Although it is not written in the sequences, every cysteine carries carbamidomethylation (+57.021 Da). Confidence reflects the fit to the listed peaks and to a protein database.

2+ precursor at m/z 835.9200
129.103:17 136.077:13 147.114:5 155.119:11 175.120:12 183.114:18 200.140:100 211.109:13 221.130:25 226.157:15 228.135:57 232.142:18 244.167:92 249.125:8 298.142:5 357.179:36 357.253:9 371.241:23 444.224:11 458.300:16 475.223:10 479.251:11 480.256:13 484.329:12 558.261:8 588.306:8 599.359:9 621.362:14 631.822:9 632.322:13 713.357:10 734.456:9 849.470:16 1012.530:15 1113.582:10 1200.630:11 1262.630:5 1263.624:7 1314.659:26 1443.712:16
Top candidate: NLENSTYDLYTIPK (confidence 99%)
Mods: none
Chemical formula: C75H115N17O26
Protein's organism: Homo sapiens
Measured neutral mass: 1669.825 Da
Stretches of unproven order: N1-L2
Assigned peaks: 129.10 y1-H2O | 136.08 imm. Y | 147.11 y1 | 200.14 a2 | 211.11 b2-NH3 | 226.16 y2-H2O | 228.14 b2 | 244.17 y2 | 357.18 b3 | 357.25 y3 | 458.30 y4 | 558.26 b5 | 621.36 y5 | 713.36 y12-H2O^2 | 734.46 y6 | 849.47 y7 | 1012.53 y8 | 1113.58 y9 | 1200.63 y10 | 1314.66 y11 | 1443.71 y12

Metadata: The sample was obtained from Homo sapiens. The data were collected using HCD fragmentation.